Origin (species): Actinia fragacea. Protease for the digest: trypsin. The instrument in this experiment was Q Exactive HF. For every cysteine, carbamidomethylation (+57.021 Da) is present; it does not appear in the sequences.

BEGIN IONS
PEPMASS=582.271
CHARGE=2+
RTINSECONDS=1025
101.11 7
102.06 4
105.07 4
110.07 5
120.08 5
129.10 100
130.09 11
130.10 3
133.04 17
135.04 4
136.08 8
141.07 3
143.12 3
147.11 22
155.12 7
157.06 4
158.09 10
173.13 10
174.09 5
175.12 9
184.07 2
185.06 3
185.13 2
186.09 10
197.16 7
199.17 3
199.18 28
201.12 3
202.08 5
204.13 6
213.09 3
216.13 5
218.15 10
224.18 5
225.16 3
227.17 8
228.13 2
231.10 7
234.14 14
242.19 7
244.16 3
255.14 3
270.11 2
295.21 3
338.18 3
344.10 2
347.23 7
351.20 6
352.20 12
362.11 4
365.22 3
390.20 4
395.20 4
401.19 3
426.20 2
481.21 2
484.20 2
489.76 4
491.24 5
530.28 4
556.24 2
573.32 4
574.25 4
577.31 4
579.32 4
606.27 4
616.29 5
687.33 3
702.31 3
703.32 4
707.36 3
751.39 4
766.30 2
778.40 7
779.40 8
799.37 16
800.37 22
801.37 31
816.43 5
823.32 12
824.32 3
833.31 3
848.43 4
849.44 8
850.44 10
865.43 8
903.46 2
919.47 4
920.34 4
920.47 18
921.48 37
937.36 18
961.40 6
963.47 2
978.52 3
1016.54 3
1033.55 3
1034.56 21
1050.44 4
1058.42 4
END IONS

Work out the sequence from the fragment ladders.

In neutral form, the 2+ precursor at m/z 582.271 has a mass of 1162.527 Da.

We read the y series from the C-terminus, starting from water plus a proton (19.018):
y1 147.11: +128.09 = K
y2 218.15: +71.04 = A
y4 390.20: +172.05 = a gap that may be D + G (this step gives no order)
y5 491.24: +101.04 = T
y6 606.27: +115.03 = D
y7 766.30: +160.03 = C(+57.02)
y8 823.32: +57.02 = G
y9 937.36: +114.04 = N
y10 1050.44: +113.08 = L/I
Intact peptide (MH+) less the final y ion: 113.09 = L/I

Result: LLNGCDT(172.05 Da)AK, incomplete where a mass is shown. L = Leu or Ile.

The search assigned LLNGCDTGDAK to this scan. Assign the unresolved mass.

- GD: calculated 172.048, observed 172.05
The peptide's calculated mass is 1162.529 Da.

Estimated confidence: very strong
Identified fragments: 147.11: y1, 218.15: y2, 390.20: y4, 491.24: y5, 606.27: y6, 766.30: y7, 823.32: y8, 937.36: y9, 1050.44: y10, 227.17: b2, 129.10: y1-H2O, 130.09: y1-NH3, 201.12: y2-NH3, 920.34: y9-NH3, 199.18: a2, 101.11: imm K, 133.04: imm C(cam)